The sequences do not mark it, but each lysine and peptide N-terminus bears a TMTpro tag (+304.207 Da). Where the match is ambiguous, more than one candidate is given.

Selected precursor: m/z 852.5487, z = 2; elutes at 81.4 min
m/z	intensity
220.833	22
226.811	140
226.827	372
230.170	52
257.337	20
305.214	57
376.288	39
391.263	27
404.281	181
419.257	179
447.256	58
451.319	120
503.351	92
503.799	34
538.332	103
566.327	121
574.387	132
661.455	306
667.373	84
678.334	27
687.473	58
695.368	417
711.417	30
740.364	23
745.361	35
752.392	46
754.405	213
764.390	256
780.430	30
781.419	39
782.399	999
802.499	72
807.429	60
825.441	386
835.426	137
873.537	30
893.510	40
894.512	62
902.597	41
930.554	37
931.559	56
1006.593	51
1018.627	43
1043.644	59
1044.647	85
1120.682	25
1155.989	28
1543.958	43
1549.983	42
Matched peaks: 451.32: y1, 661.46: y3, 902.60: y6, 404.28: b1, 503.35: b2, 574.39: b3, 687.47: b4, 802.50: b5, 873.54: b6, 930.55: b7, 1043.64: b8, 376.29: a1, 305.21: cleaved tag
Top hit: VVALN[+0.9840]AGIPLK
Match probability: 0.99
Modified residues: deamidation on N5 | Share of listed intensity explained: 22% | Cleavages seen: 9 of 10 | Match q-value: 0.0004 | Protein match: Acetyl-CoA acyltransferase (Bd1835, Q6MM13) | Residues: 71-81 | Species: Bdellovibrio bacteriovorus

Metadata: Proteolytic enzyme: trypsin. Spectrometer: Orbitrap Fusion Lumos.